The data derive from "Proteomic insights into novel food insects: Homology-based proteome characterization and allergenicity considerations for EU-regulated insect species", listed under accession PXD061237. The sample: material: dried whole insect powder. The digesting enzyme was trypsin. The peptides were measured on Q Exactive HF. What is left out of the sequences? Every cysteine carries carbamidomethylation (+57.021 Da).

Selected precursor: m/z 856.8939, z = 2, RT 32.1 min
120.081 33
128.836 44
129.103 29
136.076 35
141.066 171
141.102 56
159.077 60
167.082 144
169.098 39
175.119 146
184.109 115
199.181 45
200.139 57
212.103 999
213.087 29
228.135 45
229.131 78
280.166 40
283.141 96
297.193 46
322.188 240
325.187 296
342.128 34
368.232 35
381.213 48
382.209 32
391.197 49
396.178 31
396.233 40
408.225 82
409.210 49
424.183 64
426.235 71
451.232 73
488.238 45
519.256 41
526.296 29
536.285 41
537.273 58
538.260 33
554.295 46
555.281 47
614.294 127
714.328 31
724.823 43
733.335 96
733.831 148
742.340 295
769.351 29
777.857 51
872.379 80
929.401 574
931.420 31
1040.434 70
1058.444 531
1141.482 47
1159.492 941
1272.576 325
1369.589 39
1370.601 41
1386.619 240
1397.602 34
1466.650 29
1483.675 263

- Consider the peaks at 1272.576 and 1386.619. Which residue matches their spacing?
  For a gap of 114.043, the match is asparagine (N), with residue mass 114.043.

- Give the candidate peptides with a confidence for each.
  GTAPNLTEGEEYEFR
Confidence in the match: very strong

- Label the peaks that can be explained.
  [(175.119, "y1"), (322.188, "y2"), (451.232, "y3"), (614.294, "y4"), (872.379, "y6"), (929.401, "y7"), (1058.444, "y8"), (1159.492, "y9"), (1272.576, "y10"), (1386.619, "y11"), (1483.675, "y12"), (742.340, "y12²⁺"), (777.857, "y13²⁺"), (159.077, "b2"), (554.295, "b6"), (1040.434, "y8-H2O"), (1141.482, "y9-H2O"), (1369.589, "y11-NH3"), (1466.650, "y12-NH3"), (733.335, "y12-H2O²⁺"), (733.831, "y12-NH3²⁺"), (769.351, "y13-NH3²⁺"), (141.066, "b2-H2O"), (212.103, "b3-H2O"), (424.183, "b5-NH3"), (536.285, "b6-H2O"), (537.273, "b6-NH3"), (526.296, "a6"), (141.102, "internal-AP-CO"), (169.098, "internal-AP"), (200.139, "internal-NL-CO"), (228.135, "internal-NL"), (283.141, "internal-APN"), (325.187, "internal-PNL"), (426.235, "internal-PNLT"), (555.281, "internal-PNLTE"), (120.081, "imm(F)"), (136.076, "imm(Y)"), (1370.601, "y11-NH3 M+1")]

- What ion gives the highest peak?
  m/z 212.103 is identified as b3-H2O, representing the first 3 residues (GTA), charge 1+ after loss of water.

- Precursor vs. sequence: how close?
  The mass error is +2.5 ppm, as the calculated m/z is 856.8917.

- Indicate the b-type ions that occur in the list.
  b2 and b6.